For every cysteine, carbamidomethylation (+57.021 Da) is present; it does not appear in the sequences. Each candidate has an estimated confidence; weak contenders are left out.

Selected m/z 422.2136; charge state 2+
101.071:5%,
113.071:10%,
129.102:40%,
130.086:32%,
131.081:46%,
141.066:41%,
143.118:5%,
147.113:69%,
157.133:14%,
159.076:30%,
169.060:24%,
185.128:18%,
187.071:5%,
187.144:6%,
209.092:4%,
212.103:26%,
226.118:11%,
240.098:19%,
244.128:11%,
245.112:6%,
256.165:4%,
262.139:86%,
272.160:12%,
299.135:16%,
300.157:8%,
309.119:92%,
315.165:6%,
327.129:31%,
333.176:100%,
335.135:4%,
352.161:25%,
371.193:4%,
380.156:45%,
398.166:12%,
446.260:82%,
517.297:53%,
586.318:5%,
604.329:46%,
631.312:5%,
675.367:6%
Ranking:
1. (pyro)-QGASALADK, probability 99%
Monoisotopic mass: 842.4134 Da
Precursor mass error: -0.9 ppm
Bond coverage: 7 of 8
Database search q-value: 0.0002
Source protein: Antifreeze protein (D9Q98_007846, A0A9D4THN4)
Taxon: Chlorella vulgaris
Precursor neutral mass: 842.413 Da
Marked peaks:
mz,ion
101.07,Imm-Q
129.10,y1-H2O
130.09,y1-NH3
131.08,internal AS-CO
141.07,a2
147.11,y1
157.13,internal AL-CO
159.08,internal AS
169.06,b2
185.13,internal AL
187.07,internal AD
212.10,a3
240.10,b3
244.13,y2-H2O
245.11,y2-NH3
256.17,internal ALA
262.14,y2
272.16,internal SAL
299.14,a4
300.16,internal LAD
309.12,b4-H2O
315.17,y3-H2O
327.13,b4
333.18,y3
371.19,internal ALAD
380.16,b5-H2O
398.17,b5
446.26,y4
517.30,y5
586.32,y6-H2O
604.33,y6
675.37,y7

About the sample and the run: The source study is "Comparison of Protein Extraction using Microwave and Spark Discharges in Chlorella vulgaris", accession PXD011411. Source species: Chlorella vulgaris. Sample details: material: whole cells; treatment: spark discharge; extract: pellet; time: directly processed. Digestion: trypsin. The mass spectrometer used was Q Exactive, with HCD as the fragmentation method.